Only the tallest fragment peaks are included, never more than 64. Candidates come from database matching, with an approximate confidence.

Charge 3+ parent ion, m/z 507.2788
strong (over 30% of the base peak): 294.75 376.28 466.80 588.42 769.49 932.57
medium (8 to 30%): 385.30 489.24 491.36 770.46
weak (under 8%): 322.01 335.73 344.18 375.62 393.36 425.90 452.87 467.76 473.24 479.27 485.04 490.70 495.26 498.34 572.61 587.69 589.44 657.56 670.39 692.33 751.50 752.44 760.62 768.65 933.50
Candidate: (tmt)-NYYVYPDK(tmt), probability 99%
Mods: a TMT 6/10/11-plex tag on the N-terminus and a TMT 6/10/11-plex tag on K8; Molecular formula: C67[13C]8H108N12[15N]2O19; Theoretical neutral mass: 1518.8124 Da; Error: +1.4 ppm; Backbone bonds with an ion: 4 of 7; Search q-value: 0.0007; Protein: Histone acetyltransferase type B catalytic subunit (HAT1, O14929); Location: 226-233; Precursor neutral mass: 1518.815 Da; Termini: one end was not made by the enzyme; Residues whose order the peaks leave open: N1-Y3, D7-K8
Matched peaks: 294.75 [y3^2+], 335.73 [b3^2+], 376.28 [y1 or y4^2+], 385.30 [b4^2+], 466.80 [b5^2+], 479.27 [a2], 489.24 [b2-18], 491.36 [y2], 498.34 [y6-18^2+], 588.42 [y3], 589.44 [y3 isotope], 670.39 [b3], 769.49 [b4], 770.46 [b4 isotope], 932.57 [b5], 933.50 [b5 isotope]

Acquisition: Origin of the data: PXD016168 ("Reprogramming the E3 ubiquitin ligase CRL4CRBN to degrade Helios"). Origin (species): Homo sapiens. Experimental condition: run type: fraction series; strain: Jurkat; material: cells; health: T-cell acute lymphoblastic leukemia cell line; time: 4 hours; tmt channels: vehicle (DMSO) x3, ALV1 1 µM, ALV2 1 µM; fraction: 13. Cleaved with trypsin. Instrument used: Orbitrap Fusion Lumos. Fragmentation used: CID. Fragment masses are of low resolution, good to about 0.5 m/z.